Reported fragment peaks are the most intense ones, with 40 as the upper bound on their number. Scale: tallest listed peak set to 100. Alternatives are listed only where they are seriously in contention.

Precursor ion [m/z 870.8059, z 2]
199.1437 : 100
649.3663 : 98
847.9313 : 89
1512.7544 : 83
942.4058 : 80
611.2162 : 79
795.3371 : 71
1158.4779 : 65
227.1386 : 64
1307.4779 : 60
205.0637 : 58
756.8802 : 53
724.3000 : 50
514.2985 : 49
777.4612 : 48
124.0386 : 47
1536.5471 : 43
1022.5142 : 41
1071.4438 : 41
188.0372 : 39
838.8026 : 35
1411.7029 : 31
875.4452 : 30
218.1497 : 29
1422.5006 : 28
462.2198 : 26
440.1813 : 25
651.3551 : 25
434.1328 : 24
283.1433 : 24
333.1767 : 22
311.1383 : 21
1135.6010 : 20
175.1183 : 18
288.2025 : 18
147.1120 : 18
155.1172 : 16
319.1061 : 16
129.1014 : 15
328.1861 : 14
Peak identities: y1 +K 147.1120, y2 +A 218.1497, y3 +D 333.1767, y4 +E 462.2198, y5 +C[Methylthio] 611.2162, y6 +L 724.3000, y7 +A 795.3371, y8 +F 942.4058, y9 +E 1071.4438, y10 +S 1158.4779, y11 +C[Methylthio] 1307.4779, y12 +D 1422.5006, y13 +N 1536.5471, b2 +GM[Oxidation] 205.0637, b3 +N 319.1061, b4 +D 434.1328, y1-H2O 129.1014, precursor-CH4SO++ 838.8026
Best candidate: GM[Oxidation]NDC[Methylthio]SEFALC[Methylthio]EDAK, 99%
Theoretical neutral mass: 1739.5969 Da
Precursor error: +0.2 ppm
Share of listed intensity explained: 44%
Backbone bonds with an ion: 13 of 14
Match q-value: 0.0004
Organism: Heligmosomoides polygyrus
Order not shown by the fragments: G1-M2

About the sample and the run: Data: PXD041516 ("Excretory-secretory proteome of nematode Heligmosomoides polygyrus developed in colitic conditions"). The sample material stems from Heligmosomoides polygyrus bakeri. Conditions of this sample: material: excretory-secretory products; time: L4 stage (6 days post infection). The enzyme used for digestion was trypsin. Spectra from LTQ Orbitrap Elite.